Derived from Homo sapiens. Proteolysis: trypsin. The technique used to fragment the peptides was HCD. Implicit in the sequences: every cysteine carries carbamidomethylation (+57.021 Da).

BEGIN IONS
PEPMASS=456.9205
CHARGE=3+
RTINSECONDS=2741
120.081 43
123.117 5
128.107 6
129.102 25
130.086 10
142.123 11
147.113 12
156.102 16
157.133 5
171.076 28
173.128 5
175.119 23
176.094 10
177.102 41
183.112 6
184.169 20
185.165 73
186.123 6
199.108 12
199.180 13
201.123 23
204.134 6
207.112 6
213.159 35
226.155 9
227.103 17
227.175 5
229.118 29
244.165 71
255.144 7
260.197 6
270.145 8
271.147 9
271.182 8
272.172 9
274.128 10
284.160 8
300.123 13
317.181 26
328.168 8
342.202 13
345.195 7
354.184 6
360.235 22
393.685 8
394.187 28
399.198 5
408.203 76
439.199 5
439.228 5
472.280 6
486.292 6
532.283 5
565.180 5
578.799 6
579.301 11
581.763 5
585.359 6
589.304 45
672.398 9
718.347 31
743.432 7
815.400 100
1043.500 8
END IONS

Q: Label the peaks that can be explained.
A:
175.12	y1
360.24	y3
532.28	y5
589.30	y6
718.35	y7
815.40	y8
408.20	y8++
578.80	y11++
213.16	b2
399.20	y8-H2O++
185.17	a2
342.20	int(IID)

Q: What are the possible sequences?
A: VIIDIPEGGN(+0.98)GKR
ID confidence: confident
Runners-up: -

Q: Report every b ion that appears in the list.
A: b2.

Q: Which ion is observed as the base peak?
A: Identity of m/z 815.400: y8 - the last 8 residues (PEGGNGKR), charge 1+.